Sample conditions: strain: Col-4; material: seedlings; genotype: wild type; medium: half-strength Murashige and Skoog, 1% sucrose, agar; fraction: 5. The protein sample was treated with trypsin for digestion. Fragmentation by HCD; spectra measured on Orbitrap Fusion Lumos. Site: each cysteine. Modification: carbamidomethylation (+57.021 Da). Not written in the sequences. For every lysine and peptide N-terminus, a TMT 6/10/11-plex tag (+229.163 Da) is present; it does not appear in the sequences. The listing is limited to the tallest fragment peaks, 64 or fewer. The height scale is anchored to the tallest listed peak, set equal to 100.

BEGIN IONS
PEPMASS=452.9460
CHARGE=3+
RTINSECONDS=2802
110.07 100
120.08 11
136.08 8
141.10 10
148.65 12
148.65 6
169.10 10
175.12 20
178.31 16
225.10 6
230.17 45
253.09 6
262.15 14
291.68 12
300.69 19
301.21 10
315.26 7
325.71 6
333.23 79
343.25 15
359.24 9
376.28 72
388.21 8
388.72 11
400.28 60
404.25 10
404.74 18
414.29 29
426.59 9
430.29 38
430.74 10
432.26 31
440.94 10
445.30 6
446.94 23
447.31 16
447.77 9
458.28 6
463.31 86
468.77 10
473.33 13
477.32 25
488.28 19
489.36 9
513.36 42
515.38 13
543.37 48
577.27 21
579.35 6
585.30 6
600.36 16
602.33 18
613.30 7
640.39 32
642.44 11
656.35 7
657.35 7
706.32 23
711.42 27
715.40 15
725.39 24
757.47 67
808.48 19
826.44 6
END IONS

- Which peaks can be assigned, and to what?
  376.28 y_1, 463.31 y_2, 600.36 y_3, 300.69 y_3^2, 715.40 y_4, 343.25 b_1, 430.29 b_2, 543.37 b_3, 642.44 b_4, 757.47 b_5, 447.77 b_6^2, 445.30 y_2-18, 291.68 y_3-18^2, 315.26 a_1, 515.38 a_3, 446.94 parent-18^3, 225.10 HS internal, 253.09 DH internal, 110.07 imm. H, 230.17 cleaved tag

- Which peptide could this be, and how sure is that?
  1. LSLVDHSK - 0.99

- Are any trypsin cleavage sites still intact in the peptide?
  Zero.

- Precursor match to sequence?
  The theoretical value, m/z 452.9466, yields a relative error of -1.2 ppm.